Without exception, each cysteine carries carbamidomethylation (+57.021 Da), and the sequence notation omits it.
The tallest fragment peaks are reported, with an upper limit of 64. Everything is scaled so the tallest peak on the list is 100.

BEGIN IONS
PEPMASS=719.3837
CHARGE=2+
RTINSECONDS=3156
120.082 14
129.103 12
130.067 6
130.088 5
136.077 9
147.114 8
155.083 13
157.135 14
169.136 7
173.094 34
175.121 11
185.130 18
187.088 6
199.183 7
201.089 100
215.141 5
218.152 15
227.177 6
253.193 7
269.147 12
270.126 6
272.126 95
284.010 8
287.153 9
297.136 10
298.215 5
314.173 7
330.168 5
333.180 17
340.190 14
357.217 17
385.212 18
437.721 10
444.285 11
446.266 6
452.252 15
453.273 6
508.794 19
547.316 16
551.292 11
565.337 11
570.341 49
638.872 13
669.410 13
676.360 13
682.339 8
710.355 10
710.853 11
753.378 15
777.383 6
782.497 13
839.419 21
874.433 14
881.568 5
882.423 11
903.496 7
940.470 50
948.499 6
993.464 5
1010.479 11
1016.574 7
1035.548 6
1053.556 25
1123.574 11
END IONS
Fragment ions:
147.114	y1
218.152	y2
333.180	y3
446.266	y4
547.316	y5
676.360	y6
839.419	y7
940.470	y8
1053.556	y9
201.089	b2
272.126	b3
385.212	b4
129.103	y1-H2O
130.088	y1-NH3
330.168	y6-NH3++
1035.548	y9-H2O
173.094	a2
357.217	a4
157.135	int AL-CO
185.130	int AL
199.183	int LL-CO
215.141	int LT
227.177	int LL
298.215	int ALL
314.173	int EAL
136.077	immonium Y
Peptide matches:
1. AEALLTYETLDAK 99%
Formula: C64H104N14O23
Mass error: +9.0 ppm
From protein: ATP-dependent zinc metalloprotease YME1L1 (YME1L1, Q96TA2)
Residues: 747-759
Organism: Homo sapiens
Observed mass: 1436.753 Da

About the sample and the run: Sample source (organism): Homo sapiens. Fragmentation | HCD.